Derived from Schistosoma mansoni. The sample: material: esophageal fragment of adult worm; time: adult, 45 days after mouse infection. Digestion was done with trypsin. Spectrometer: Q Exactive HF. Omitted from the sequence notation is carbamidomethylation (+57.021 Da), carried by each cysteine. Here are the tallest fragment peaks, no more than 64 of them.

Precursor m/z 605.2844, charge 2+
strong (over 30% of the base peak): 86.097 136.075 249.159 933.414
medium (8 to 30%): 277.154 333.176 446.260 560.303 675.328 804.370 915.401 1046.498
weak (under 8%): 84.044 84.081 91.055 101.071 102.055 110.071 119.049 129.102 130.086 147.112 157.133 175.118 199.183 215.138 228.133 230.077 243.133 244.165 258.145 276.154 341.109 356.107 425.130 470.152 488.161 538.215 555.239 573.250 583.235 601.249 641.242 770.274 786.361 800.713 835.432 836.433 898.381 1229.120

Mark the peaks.
imm(E-18) at 84.04 | imm(K-17) at 84.08 | imm(L/I) at 86.10 | imm(E) at 102.06 | y1-18 at 129.10 | y1-17 at 130.09 | imm(Y) at 136.08 | y1 at 147.11 | internal-LE-28 at 215.14 | internal-NL at 228.13 | internal-DN at 230.08 | internal-LE at 243.13 | a2 at 249.16 | y2-18 at 258.15 | y2 at 276.15 | b2 at 277.15 | y3 at 333.18 | y4 at 446.26 | internal-EEDN at 488.16 | y5 at 560.30 | y6 at 675.33 | y7-18 at 786.36 | y7 at 804.37 | y8-18 at 915.40 | y8 at 933.41 | y9 at 1046.50

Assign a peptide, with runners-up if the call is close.
  YLEEDNLGEK: secure, 99%

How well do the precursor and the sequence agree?
Using the theoretical m/z of 605.2853, one obtains an error of -1.5 ppm.